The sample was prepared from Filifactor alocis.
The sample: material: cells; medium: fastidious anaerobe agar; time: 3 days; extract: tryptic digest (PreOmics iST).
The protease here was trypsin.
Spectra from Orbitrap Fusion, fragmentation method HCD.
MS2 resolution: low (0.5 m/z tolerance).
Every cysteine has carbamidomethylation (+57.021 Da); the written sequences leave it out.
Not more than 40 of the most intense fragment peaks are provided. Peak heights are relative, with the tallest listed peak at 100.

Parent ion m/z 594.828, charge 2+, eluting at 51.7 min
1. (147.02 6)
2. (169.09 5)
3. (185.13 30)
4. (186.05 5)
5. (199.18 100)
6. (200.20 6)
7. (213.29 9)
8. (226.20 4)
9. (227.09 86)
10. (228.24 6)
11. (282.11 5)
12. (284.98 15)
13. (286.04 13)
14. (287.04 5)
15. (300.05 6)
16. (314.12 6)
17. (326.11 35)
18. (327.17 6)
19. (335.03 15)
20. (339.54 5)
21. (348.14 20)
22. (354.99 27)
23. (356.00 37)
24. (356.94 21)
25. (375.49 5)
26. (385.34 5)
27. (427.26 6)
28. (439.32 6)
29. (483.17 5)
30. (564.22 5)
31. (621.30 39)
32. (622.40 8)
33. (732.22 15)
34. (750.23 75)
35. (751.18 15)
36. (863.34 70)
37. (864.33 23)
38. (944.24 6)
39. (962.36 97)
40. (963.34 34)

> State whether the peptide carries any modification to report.
Nope.

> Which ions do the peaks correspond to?
y1 = 147.02, y4 = 348.14, y6 = 564.22, y7 = 621.30, y8 = 750.23, y9 = 863.34, y10 = 962.36, b2 = 227.09, b3 = 326.11, b4 = 439.32, y8-H2O = 732.22, a2 = 199.18, y7 isotope = 622.40, y8 isotope = 751.18, y9 isotope = 864.33, y10 isotope = 963.34

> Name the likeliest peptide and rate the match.
  LIVIEGTDGSGK [very strong, 99%]

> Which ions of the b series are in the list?
b2, b3 and b4.

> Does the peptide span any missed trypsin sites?
No missed cleavages.

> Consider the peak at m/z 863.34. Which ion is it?
m/z 863.34 = y9; the last 9 residues (IEGTDGSGK), charge 1+.

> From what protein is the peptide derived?
Thymidylate kinase (tmk, D6GSM9), residues 5 to 16.